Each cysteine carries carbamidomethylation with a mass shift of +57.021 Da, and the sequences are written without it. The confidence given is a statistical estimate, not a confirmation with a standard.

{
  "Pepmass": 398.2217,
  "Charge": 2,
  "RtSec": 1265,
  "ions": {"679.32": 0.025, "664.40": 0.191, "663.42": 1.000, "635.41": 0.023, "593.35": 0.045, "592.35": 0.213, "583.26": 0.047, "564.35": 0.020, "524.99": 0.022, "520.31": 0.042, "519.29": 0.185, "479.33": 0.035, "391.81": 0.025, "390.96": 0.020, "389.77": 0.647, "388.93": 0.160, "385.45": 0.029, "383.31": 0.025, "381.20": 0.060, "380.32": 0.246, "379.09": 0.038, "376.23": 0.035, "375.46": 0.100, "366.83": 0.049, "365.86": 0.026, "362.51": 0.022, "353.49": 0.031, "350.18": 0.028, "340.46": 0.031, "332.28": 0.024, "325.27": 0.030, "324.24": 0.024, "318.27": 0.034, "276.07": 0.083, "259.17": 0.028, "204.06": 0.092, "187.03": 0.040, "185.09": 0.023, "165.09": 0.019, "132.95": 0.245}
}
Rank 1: VIHELAN (high, 95%)
PTMs: none | Error: +0.2 ppm | Matched intensity: 50% | Precursor neutral mass: 794.429 Da
Explained peaks: [(663.42, "b6+"), (132.95, "y1+"), (592.35, "b5+"), (664.40, "b6+ 13C"), (204.06, "y2+"), (583.26, "y5+"), (593.35, "b5+ 13C"), (187.03, "y2-NH3+"), (479.33, "b4+"), (350.18, "b3+"), (679.32, "y6-NH3+"), (185.09, "a2+"), (635.41, "a6+"), (564.35, "a5+")]

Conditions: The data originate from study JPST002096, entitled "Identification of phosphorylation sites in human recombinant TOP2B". Organism(s): Homo sapiens. Experimental condition: strain: HEK293 (protein source); material: recombinant deubiquitinated TOP2B protein, gel band; treatment: ERK2 kinase; method: nano C18 LC-MS/MS, LTQ-Orbitrap Velos Pro, CID top-10. Enzymatic digestion was performed using trypsin. MS/MS fragmentation: CID. MS2 resolution: low (0.5 m/z tolerance).